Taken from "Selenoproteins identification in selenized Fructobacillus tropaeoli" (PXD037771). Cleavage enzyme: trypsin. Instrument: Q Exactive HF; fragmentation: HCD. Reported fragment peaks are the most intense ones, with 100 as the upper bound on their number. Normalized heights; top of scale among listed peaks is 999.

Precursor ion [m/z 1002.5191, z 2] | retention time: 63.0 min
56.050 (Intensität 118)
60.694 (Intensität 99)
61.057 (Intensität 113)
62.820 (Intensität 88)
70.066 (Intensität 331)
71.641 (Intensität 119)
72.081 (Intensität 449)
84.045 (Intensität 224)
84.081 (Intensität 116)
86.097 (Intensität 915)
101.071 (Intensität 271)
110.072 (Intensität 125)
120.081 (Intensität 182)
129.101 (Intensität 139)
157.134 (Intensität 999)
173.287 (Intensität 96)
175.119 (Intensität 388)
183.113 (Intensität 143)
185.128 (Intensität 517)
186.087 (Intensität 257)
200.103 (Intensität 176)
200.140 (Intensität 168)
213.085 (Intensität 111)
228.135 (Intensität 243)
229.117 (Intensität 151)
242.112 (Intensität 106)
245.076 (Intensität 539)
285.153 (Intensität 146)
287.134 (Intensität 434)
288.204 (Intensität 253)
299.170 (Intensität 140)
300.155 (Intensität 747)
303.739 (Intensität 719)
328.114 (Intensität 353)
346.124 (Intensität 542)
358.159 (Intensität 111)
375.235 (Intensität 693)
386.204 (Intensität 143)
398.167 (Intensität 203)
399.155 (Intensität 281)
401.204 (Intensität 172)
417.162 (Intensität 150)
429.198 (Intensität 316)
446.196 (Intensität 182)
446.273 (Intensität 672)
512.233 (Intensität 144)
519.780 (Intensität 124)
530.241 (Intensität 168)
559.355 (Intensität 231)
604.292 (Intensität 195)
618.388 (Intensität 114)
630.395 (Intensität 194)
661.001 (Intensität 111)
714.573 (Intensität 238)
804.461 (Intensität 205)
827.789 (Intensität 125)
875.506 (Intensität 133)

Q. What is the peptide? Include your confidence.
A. AIDETGQVLDSASSALASLR, probability 99%

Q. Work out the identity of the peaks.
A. 157.13 -> a2, 86.10 -> immonium L/I, 300.16 -> b3, 375.24 -> y3, 446.27 -> y4, 346.12 -> internal DET, 245.08 -> internal DE, 185.13 -> b2, 72.08 -> immonium V, 287.13 -> internal TGQ, 175.12 -> y1, 328.11 -> internal DET-H2O, 429.20 -> b4, 101.07 -> immonium Q, 186.09 -> internal GQ, 288.20 -> y2, 228.14 -> internal QV, 559.36 -> y5, 84.05 -> immonium E-H2O, 804.46 -> y8, 630.40 -> y6, 401.20 -> a4, 200.14 -> internal QV-CO, 530.24 -> b5, 229.12 -> internal ID, 512.23 -> b5-H2O, 386.20 -> internal TGQV, 358.16 -> internal IDE